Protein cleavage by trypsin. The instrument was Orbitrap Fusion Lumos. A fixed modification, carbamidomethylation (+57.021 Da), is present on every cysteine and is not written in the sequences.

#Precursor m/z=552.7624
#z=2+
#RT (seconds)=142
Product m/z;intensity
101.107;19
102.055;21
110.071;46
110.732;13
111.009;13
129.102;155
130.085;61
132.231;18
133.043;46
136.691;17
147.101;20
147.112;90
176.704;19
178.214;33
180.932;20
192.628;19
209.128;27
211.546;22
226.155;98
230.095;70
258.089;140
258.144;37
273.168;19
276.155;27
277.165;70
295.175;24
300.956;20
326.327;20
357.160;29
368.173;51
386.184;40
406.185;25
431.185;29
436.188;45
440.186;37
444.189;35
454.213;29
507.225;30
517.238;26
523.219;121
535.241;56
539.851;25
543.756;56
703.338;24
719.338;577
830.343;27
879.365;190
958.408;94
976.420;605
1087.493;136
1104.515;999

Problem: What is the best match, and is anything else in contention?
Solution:
- KPCPVSCEK (high)

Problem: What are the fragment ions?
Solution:
| m/z | ion |
|---|---|
| 147.112 | y1 |
| 276.155 | y2 |
| 436.188 | y3 |
| 523.219 | y4 |
| 719.338 | y6 |
| 879.365 | y7 |
| 440.186 | y7++ |
| 976.420 | y8 |
| 226.155 | b2 |
| 386.184 | b3 |
| 958.408 | b8 |
| 129.102 | y1-H2O |
| 130.085 | y1-NH3 |
| 258.144 | y2-H2O |
| 431.185 | y7-H2O++ |
| 209.128 | b2-NH3 |
| 368.173 | b3-H2O |
| 406.185 | b7-H2O++ |
| 101.107 | a1 |
| 543.756 | precursor-H2O++ |
| 1104.515 | precursor |
| 230.095 | PC-CO internal |
| 258.089 | PC internal |
| 357.160 | CPV internal |
| 444.189 | CPVS internal |
| 454.213 | PCPV internal |
| 102.055 | immonium E |
| 133.043 | immonium C(cam) |

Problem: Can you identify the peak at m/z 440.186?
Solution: The peak at m/z 440.186 is assigned to y7++, which represents the last 7 residues (CPVSCEK), charge 2+.

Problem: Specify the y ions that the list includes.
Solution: y1, y2, y3, y4, y6, y7 and y8.

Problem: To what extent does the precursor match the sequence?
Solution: m/z calculated: 552.7625. Resulting error: -0.1 ppm.